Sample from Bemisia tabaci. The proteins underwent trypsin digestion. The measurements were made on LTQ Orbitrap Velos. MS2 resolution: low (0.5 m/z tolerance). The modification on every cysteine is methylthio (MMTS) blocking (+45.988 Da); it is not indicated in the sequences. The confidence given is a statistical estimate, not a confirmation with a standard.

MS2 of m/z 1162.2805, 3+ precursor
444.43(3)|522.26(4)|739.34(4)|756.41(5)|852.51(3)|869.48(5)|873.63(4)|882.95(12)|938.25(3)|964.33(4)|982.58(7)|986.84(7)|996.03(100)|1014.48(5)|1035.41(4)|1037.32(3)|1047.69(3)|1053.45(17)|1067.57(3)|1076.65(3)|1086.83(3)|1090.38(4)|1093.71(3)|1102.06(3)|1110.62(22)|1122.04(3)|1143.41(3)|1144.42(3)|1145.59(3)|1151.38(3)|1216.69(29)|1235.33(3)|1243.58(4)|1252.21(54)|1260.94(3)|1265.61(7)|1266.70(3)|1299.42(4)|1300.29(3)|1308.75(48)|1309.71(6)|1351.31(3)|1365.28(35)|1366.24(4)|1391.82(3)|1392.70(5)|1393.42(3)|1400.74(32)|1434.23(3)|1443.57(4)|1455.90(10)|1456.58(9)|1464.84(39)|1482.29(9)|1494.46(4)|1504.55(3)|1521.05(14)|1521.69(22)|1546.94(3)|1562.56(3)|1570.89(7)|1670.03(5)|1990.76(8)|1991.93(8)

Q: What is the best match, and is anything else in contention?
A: TDQVIQALIALVNDPEPEHPLRVEVADEFVK (high)

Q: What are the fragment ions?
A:
  522.26 y4
  739.34 b7-NH3
  756.41 b7
  869.48 b8
  882.95 y15 2+
  982.58 b9
  996.03 y17 2+
  1035.41 y9
  1047.69 y28 3+
  1053.45 b10 or y18 2+
  1110.62 y19 2+
  1216.69 y21 2+ or b22-H2O 2+
  1252.21 y22 2+
  1265.61 b12
  1266.70 b12 isotope
  1308.75 y23 2+
  1365.28 y24 2+
  1391.82 y25-H2O 2+
  1400.74 y25 2+
  1455.90 y26-H2O 2+
  1456.58 y26-NH3 2+
  1464.84 y26 2+
  1482.29 b27 2+
  1521.05 y27 2+
  1546.94 b28 2+
  1570.89 y28 2+
  1670.03 b30 2+
  1990.76 y17
  1991.93 y17 isotope

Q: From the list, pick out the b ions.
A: b7, b8, b9, b12, b27, b28 and b30.

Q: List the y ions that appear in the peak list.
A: y4, y9, y15, y17, y19, y22, y23, y24, y25, y26, y27 and y28.

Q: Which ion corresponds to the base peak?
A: The signal at m/z 996.03 is annotated y17 2+: the last 17 residues (PEPEHPLRVEVADEFVK), charge 2+.

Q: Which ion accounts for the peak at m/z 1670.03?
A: For m/z 1670.03, the assignment is b30 2+: the first 30 residues (TDQVIQALIALVNDPEPEHPLRVEVADEFV), charge 2+.